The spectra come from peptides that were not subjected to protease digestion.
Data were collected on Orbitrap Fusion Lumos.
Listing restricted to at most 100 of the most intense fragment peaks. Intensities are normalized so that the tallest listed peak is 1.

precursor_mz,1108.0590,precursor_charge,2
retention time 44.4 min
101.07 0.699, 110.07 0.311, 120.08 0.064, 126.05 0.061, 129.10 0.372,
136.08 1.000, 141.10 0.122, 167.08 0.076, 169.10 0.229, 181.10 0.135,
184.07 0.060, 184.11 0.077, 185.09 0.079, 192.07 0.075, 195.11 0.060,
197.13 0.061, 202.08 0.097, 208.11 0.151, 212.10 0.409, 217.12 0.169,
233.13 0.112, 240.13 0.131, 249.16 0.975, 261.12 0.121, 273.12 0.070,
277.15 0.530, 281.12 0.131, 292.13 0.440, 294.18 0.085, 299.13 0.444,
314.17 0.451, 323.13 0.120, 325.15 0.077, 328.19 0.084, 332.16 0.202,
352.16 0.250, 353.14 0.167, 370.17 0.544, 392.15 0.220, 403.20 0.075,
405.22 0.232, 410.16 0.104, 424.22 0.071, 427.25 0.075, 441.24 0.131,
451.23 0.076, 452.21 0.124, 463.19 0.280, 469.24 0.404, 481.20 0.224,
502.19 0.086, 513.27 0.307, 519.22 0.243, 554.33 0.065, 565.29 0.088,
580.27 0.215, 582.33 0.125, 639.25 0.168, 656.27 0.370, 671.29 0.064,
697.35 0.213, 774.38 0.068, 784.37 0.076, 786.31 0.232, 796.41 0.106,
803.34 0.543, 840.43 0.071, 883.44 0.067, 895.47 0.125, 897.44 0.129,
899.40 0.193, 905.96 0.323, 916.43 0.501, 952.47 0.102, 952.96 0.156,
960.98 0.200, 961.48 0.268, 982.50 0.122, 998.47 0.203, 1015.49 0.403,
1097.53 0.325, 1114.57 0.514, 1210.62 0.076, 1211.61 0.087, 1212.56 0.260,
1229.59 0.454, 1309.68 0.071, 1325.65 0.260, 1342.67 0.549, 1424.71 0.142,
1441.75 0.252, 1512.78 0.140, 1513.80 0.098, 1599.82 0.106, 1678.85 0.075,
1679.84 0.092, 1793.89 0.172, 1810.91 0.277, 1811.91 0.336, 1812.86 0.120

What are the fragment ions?
imm Q	101.07
imm H	110.07
imm F	120.08
imm Y	136.08
NS-H2O internal	184.07
PN-CO internal	184.11
NS internal	202.08
PN internal	212.10
a2	249.16
NSA internal	273.12
b2	277.15
PNS-H2O internal	281.12
YQ internal	292.13
PNS internal	299.13
DVV internal	314.17
VLD internal	328.19
PNSA internal	370.17
b3	405.22
VLDV internal	427.25
PNSAV internal	469.24
y4-NH3	502.19
y4	519.22
y5-NH3	639.25
y5	656.27
b7	774.38
y6-NH3	786.31
y6	803.34
y16-NH3++	897.44
y7-NH3	899.40
y16++	905.96
y7	916.43
y17-H2O++	960.98
y17-NH3++	961.48
y8-NH3	998.47
y8	1015.49
y9-NH3	1097.53
y9	1114.57
y10-NH3	1212.56
y10	1229.59
y11-NH3	1325.65
y11	1342.67
y12-NH3	1424.71
y12	1441.75
y13	1512.78
y14	1599.82
y16-NH3	1793.89
y16	1810.91
y16 isotope	1811.91

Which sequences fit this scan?
IYQPNSAVLDVVIFHRDDN - 99%

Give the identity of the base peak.
The peak at m/z 136.08 is imm Y: the immonium ion of tyrosine.

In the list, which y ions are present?
y4, y5, y6, y7, y8, y9, y10, y11, y12, y13, y14 and y16.